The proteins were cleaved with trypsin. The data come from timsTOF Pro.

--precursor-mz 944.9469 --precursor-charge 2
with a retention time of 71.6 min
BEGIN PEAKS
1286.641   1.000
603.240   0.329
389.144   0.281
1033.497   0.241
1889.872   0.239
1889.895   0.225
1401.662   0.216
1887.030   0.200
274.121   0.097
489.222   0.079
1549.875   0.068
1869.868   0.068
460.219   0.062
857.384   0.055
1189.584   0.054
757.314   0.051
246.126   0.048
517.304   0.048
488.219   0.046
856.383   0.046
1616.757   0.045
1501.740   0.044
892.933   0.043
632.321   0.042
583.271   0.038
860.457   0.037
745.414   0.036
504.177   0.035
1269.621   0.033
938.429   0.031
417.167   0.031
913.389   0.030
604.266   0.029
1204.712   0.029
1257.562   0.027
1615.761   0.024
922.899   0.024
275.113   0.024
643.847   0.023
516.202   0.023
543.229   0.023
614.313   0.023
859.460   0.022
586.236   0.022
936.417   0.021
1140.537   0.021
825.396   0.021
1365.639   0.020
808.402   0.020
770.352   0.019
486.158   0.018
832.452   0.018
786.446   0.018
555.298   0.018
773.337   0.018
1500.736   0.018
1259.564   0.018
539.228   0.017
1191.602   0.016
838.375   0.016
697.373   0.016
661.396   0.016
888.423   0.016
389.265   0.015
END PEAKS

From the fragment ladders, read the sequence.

The precursor ion at m/z 944.9469 carries charge 2+, so its neutral mass is 1887.879 Da.

Starting from water plus a proton (19.018), the y series reads from the C-terminus:
y? 517.304: +498.286 = residues not identified by this step
y? 632.321: +115.017 = D
y? 745.414: +113.093 = L/I
y? 859.460: +114.046 = N
y? 1033.497: +174.037 = C(+71.04)
y? 1189.584: +156.087 = a gap (could be R, or G + V, in either order)
y? 1286.641: +97.057 = P
y? 1401.662: +115.021 = D
y? 1500.736: +99.074 = V
y? 1615.761: +115.025 = D
Delta (MH+ - last y): 273.13 = a gap (could be C(+71.04) + V, or S + W, in either order)

Take a proton (1.007) as the start and read the b series from the N-terminus:
b2 274.121: +273.114 = a gap (could be C(+71.04) + V, or S + W, in either order)
b3 389.144: +115.023 = D
b4 488.219: +99.075 = V
b5 603.240: +115.021 = D
b7 757.314: +154.074 = a gap (could be G + P, in either order)
b8 856.383: +99.069 = V
b? 1257.562: +401.179 = residues not identified by this step

Joining the ladders at b 757.314 and y 1189.584: 57.00 = G

From these steps alone: [273.114]DVDPGVC(+71.04)NLD[498.286]. Each L may be isoleucine.

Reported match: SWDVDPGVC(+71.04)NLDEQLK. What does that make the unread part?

SW accounts for the 273.114 gap (calc. 273.111).
EQLK accounts for the 498.286 gap (calc. 498.280).
Peptide mass: 1887.867 Da (calculated).

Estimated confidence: firm
Fragment annotation: 246.126 is a2 | 274.121 is b2 | 389.144 is b3 | 460.219 is a4 | 488.219 is b4 | 517.304 is y4 | 603.240 is b5 | 614.313 is y5-H2O | 632.321 is y5 | 745.414 is y6 | 757.314 is b7 | 838.375 is b8-H2O | 856.383 is b8 | 859.460 is y7 | 936.417 is prec-NH3++ | 1033.497 is y8 | 1189.584 is y10 | 1257.562 is b11 | 1269.621 is y11-NH3 | 1286.641 is y11 | 1401.662 is y12 | 1500.736 is y13 | 1615.761 is y14 | 1616.757 is y14 13C